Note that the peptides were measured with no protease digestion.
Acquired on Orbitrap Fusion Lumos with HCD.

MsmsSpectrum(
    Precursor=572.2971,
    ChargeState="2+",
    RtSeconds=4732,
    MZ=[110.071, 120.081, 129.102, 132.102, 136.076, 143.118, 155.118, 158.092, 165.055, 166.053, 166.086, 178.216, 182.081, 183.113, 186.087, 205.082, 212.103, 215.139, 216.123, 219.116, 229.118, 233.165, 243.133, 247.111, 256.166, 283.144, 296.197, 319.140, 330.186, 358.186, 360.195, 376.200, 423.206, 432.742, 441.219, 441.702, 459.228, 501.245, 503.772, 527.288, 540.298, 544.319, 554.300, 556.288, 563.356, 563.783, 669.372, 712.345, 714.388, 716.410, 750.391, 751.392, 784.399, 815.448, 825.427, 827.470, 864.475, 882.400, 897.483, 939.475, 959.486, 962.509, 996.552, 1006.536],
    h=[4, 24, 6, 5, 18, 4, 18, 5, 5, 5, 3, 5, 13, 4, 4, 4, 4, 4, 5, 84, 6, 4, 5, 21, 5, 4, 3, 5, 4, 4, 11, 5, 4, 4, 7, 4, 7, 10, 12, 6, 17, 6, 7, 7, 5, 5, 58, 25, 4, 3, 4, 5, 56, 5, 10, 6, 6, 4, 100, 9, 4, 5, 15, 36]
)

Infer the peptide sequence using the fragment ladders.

The precursor's neutral mass is 1142.580 Da, given m/z 572.2971 and charge 2+.

The y-ion series, read from the C-terminus, with a start of 19.018 (water plus a proton):
y1 182.081: +163.063 = Y
y ion 556.288: +374.207 = a gap, not read here
y ion 669.372: +113.084 = L/I
y ion 784.399: +115.027 = D
y ion 897.483: +113.084 = L/I
y ion 996.552: +99.069 = V
The gap from the last y ion to the whole peptide (MH+) is 147.03, which corresponds to M(+15.99)

b ions: N-terminus first, starting mass one proton (1.007):
b2 247.111: +246.104 = possibly M(+15.99) + V
b3 360.195: +113.084 = L/I
b ion 815.448: +455.253 = a gap, not read here
b ion 962.509: +147.061 = F
Whole peptide (MH+, less water) minus the last b ion: 163.07 = Y

The complement of y 556.288 lies 227.14 from b 815.448: possibly A + R, or L/I + N, or Q + V

That gives M(ox)VLDL<227.14>FY; these steps do not settle the rest. Leu and Ile weigh the same, so both are written L.

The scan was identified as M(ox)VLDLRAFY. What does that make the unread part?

RA weighs 227.138, for the gap of 227.14.
Whole peptide: calculated 1142.579 Da, measured 1142.580.

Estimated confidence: 99%
Ions assigned:
m/z 897.483: y7
m/z 219.116: a2
m/z 669.372: y5
m/z 784.399: y6
m/z 120.081: F immonium
m/z 247.111: b2
m/z 136.076: Y immonium
m/z 540.298: parent-CH4SO(2+)
m/z 996.552: y8
m/z 182.081: y1
m/z 360.195: b3
m/z 556.288: y4
m/z 229.118: int. LD
m/z 962.509: b8
m/z 815.448: b7
m/z 563.783: parent-NH3(2+)
m/z 183.113: b2-CH4SO
m/z 296.197: b3-CH4SO